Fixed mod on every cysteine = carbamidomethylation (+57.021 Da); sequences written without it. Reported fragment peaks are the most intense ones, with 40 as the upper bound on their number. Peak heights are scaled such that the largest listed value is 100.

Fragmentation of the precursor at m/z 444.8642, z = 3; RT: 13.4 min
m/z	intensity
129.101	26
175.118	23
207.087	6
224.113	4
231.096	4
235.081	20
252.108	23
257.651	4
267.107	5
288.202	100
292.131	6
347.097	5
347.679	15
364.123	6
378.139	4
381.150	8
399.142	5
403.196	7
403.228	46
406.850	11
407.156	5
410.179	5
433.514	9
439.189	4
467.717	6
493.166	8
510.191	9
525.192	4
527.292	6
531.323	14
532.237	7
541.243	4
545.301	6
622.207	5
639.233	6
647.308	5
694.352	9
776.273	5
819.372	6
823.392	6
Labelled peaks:
* 175.118 = y1
* 288.202 = y2
* 403.228 = y3
* 531.323 = y4
* 694.352 = y5
* 347.679 = y5(2+)
* 823.392 = y6
* 541.243 = y8(2+)
* 406.850 = y9(3+)
* 252.108 = b2
* 381.150 = b3
* 510.191 = b4
* 639.233 = b5
* 257.651 = y4-17(2+)
* 403.196 = y6-18(2+)
* 467.717 = y7-18(2+)
* 532.237 = y8-18(2+)
* 235.081 = b2-17
* 364.123 = b3-17
* 493.166 = b4-17
* 622.207 = b5-17
* 224.113 = a2
* 439.189 = p-17(3+)
* 267.107 = internal-HE
* 292.131 = internal-M(+31.99)K
* 407.156 = internal-M(+31.99)KD
* 525.192 = internal-HEEE
Interpretation: NHEEEM(+31.99)KDLR (0.90)
Formula: C52H85N17O22S
Monoisotopic mass: 1331.5776 Da
Mass error: -5.1 ppm
Explained intensity: 80%
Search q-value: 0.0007
Protein match: Keratin, type I cytoskeletal 10 (KRT10, P13645)
Residues: 286-295
Neutral mass: 1331.571 Da

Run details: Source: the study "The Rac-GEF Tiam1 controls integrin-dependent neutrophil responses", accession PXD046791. Sample from Mus musculus. Sample conditions: material: neutrophils; treatment: fMLP; bait GST-Rac1-G15A; extract: GST-Rac1-G15A pull-down, high-pH reversed-phase fractions. Cleaved with trypsin. Spectra were recorded on Orbitrap Fusion Lumos using HCD fragmentation.